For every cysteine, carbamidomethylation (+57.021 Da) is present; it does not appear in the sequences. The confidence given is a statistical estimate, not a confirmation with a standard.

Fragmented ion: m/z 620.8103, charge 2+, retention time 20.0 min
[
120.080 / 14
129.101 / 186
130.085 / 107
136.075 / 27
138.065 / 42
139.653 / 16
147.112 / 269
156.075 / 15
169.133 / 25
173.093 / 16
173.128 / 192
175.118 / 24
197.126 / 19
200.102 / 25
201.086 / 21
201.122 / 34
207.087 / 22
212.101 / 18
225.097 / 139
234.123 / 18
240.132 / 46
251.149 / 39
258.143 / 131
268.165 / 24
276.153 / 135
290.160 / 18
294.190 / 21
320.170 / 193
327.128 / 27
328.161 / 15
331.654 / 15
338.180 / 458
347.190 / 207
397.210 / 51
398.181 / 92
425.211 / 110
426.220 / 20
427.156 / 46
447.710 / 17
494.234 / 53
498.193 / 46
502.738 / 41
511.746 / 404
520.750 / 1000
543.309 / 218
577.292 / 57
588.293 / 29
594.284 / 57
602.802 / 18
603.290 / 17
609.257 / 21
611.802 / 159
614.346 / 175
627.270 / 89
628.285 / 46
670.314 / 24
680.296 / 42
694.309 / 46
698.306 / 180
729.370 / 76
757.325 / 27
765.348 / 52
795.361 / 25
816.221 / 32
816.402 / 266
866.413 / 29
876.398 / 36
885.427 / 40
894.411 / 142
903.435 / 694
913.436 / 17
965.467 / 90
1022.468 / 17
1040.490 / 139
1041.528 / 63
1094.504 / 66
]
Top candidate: SLHSSDAPVAEK 0.99
Formula: C52H85N15O20
Calculated mass: 1239.6095 Da
Error: -2.8 ppm
Bonds covered: 11 of 11
Source protein: Eukaryotic translation initiation factor 4E-1 (ife-1, O45551)
Species: Caenorhabditis elegans
Order not fixed by the main ion series: none
Ions assigned:
y1	147.11
y2	276.15
y3	347.19
y5	543.31
y6	614.35
y7	729.37
y8	816.40
y9	903.44
y10	1040.49
y10(2+)	520.75
y11(2+)	577.29
b2	201.12
b3	338.18
b4	425.21
b6	627.27
b7	698.31
b8	795.36
b8(2+)	398.18
b10	965.47
b11	1094.50
y1-H2O	129.10
y1-NH3	130.09
y2-H2O	258.14
y9-H2O	885.43
y10-H2O(2+)	511.75
b3-H2O	320.17
b5-H2O	494.23
b6-H2O	609.26
b7-H2O	680.30
a2	173.13
a7	670.31
precursor-H2O(2+)	611.80
PV-CO internal	169.13
PV internal	197.13
AE internal	201.09
HS-H2O internal	207.09
HS internal	225.10
LH internal	251.15
APV internal	268.17
HSSD internal	427.16

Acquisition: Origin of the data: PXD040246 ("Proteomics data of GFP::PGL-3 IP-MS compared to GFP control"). Sample: Caenorhabditis elegans. Recorded for this sample: material: embryos; treatment: heat stress (26 °C); extract: GFP-Trap immunoprecipitation. Proteolytic enzyme: trypsin. These are HCD spectra acquired on Orbitrap Exploris 480.